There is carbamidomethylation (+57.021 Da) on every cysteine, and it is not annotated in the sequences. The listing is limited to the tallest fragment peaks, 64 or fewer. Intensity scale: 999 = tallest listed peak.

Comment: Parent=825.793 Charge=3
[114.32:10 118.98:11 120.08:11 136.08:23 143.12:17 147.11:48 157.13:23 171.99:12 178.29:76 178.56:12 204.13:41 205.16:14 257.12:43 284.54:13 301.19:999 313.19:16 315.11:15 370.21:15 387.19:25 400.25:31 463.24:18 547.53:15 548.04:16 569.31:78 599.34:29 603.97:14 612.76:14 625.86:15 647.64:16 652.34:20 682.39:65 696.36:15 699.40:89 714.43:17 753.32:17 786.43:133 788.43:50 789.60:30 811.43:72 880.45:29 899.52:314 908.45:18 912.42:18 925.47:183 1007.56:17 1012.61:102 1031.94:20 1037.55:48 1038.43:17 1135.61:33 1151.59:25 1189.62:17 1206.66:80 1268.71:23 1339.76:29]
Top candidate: LALIKQHM[Oxidation]GT[Formyl]LLSEEVAHVLTK, 30%
Labelled peaks: b10++ 569.31, b12++ 682.39, y1 147.11, a2 157.13, y9-H2O 1007.56, b11++ 625.86

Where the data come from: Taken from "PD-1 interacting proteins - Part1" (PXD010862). Sample from Mus musculus. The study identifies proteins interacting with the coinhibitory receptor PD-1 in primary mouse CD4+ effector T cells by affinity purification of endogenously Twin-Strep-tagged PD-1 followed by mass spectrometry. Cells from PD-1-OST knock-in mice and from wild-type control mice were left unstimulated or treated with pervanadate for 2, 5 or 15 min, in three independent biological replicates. Sample details: material: CD4+ effector T cells; extract: Strep-Tactin affinity purification of PD-1 complexes. Proteins were cut into peptides with trypsin. MS instrument: Orbitrap Fusion Lumos. The peak lists were processed by MaxQuant, which moves fragments of known charge to their 1+ m/z.